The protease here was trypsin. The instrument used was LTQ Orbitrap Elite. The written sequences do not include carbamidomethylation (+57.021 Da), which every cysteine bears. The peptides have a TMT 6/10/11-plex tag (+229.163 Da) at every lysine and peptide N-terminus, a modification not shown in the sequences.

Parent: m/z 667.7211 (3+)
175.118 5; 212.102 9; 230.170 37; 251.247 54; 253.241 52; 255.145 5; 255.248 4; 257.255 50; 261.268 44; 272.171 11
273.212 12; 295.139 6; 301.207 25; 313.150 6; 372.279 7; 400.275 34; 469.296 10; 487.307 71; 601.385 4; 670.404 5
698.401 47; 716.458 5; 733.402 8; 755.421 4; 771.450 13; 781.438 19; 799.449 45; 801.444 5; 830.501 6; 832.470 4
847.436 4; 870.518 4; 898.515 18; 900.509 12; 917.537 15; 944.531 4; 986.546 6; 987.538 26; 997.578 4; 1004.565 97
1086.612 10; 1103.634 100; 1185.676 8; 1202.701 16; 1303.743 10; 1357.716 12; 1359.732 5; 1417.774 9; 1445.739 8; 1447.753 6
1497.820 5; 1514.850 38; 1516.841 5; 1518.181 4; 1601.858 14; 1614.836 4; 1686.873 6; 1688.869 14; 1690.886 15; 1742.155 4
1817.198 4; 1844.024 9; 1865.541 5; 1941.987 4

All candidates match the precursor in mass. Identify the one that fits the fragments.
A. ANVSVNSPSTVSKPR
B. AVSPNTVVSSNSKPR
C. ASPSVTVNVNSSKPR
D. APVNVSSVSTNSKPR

Select B (AVSPNTVVSSNSKPR). Matched b and y ions per candidate: 4 for A, 18 for B, 6 for C and 5 for D.

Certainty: 99%
Ions assigned: y1 = 175.118, internal-PN = 212.102, cleaved tag = 230.170, y2-NH3 = 255.145, y2 = 272.171, a1 = 273.212, internal-PNT-H2O = 295.139, b1 = 301.207, internal-PNT = 313.150, a2 = 372.279, b2 = 400.275, b3-H2O = 469.296, b3 = 487.307, a5 = 670.404, b5 = 698.401, y4 = 716.458, a6 = 771.450, b6-H2O = 781.438, b6 = 799.449, y13 2+ = 801.444, y5 = 830.501, a7 = 870.518, b7 = 898.515, y6-NH3 = 900.509, y6 = 917.537, y7-H2O = 986.546, y7-NH3 = 987.538, b8 = 997.578, y7 = 1004.565, y8-NH3 = 1086.612, y8 = 1103.634, y9-NH3 = 1185.676, y9 = 1202.701, y10 = 1303.743, y12-NH3 = 1497.820, y12 = 1514.850